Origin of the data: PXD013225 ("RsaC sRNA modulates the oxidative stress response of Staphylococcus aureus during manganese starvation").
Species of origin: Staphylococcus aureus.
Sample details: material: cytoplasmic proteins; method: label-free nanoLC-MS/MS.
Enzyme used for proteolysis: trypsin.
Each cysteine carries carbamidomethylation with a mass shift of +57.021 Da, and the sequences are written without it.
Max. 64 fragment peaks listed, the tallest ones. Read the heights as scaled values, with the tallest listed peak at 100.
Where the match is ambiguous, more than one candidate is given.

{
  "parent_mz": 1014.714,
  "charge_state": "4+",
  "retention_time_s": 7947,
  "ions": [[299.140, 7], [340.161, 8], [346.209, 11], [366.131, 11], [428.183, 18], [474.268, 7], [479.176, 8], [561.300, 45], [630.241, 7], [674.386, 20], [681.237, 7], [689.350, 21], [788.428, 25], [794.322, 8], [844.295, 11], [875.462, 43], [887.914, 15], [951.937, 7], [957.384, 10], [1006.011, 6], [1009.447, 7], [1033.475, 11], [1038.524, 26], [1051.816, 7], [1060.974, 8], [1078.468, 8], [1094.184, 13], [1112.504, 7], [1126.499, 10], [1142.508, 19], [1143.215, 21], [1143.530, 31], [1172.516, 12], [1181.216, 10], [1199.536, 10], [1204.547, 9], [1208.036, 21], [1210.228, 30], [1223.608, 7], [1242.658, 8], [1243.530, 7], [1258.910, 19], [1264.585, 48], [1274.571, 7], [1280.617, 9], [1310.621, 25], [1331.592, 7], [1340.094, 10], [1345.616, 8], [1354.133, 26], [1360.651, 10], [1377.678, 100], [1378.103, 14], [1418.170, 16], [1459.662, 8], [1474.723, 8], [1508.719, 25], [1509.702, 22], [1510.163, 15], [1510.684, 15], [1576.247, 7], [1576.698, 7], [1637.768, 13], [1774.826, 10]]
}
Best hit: TYYSDFESDIKSPNTEIYQHEMPGGQYSNLSQQAK - high
Modifications: none
Molecular formula: C177H259N45O63S
Calculated monoisotopic mass: 4054.8167 Da
Bonds covered: 23 of 34
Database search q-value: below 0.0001
Protein match: Pyruvate carboxylase (pycA, A0A0H3JRU9)
Location: 813-847
Taxon: Staphylococcus aureus
Order not shown by the fragments: T1-Y2, F6-D9, P13-I17, G25-Q26, Q33-K35
Matched peaks:
  346.209 y3
  474.268 y4
  561.300 y5
  674.386 y6
  788.428 y7
  875.462 y8
  1038.524 y9
  1223.608 y11
  1280.617 y12
  1377.678 y13
  689.350 y13++
  1508.719 y14
  1637.768 y15
  1774.826 y16
  887.914 y16++
  951.937 y17++
  1033.475 y18++
  1310.621 y23++
  1354.133 y24++
  1418.170 y25++
  1474.723 y26++
  1181.216 y31+++
  1210.228 y32+++
  1264.585 y33+++
  428.183 b3
  630.241 b5
  1274.571 b21++
  1340.094 b22++
  1360.651 y13-NH3
  1345.616 y24-NH3++
  1331.592 b11-H2O
  340.161 PGGQ internal
  366.131 YSD internal
  479.176 SDFE internal